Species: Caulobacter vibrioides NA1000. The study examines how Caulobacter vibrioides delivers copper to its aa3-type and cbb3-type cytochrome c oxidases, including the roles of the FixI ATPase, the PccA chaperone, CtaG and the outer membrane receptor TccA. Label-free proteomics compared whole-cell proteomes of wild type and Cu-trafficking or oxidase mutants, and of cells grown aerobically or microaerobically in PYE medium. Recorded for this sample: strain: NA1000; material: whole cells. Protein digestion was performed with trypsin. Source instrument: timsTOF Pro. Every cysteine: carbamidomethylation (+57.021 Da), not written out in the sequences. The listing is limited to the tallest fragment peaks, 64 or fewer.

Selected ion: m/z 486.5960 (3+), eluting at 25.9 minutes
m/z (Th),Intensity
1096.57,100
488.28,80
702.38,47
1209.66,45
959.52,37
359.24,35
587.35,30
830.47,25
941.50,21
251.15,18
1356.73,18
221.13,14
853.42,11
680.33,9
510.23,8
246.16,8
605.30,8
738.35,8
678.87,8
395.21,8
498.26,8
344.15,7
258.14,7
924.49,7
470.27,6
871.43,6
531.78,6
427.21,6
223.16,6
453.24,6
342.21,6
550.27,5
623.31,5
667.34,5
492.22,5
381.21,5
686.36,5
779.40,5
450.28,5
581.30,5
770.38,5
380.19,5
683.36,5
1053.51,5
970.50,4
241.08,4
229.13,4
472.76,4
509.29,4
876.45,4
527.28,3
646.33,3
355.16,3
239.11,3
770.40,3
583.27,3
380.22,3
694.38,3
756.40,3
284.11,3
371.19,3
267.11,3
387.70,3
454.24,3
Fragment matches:
ion	m/z
a2	221.13
internal-LH-CO	223.16
y2-NH3	229.13
y2	246.16
internal-LH	251.15
internal-HE	267.11
y3-NH3	342.21
internal-DVE	344.15
y3	359.24
internal-LHE	380.19
b7-H2O++	427.21
y4-H2O	470.27
y4	488.28
internal-HEKD	510.23
b9++	550.27
y5	587.35
y11++	678.87
y6	702.38
b6	756.40
y7	830.47
b7-H2O	853.42
b7	871.43
y8-H2O	941.50
y8	959.52
b8	970.50
y9	1096.57
y10	1209.66
y11	1356.73
Leading candidate: TFLHEKDVEIAR [firm]
Formula: C65H104N18O20
Precursor mass error: -0.9 ppm
Intensity explained: 76%
Bonds covered: 10 of 11
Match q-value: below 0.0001
Organism: Caulobacter vibrioides
Order not shown by the fragments: A11-R12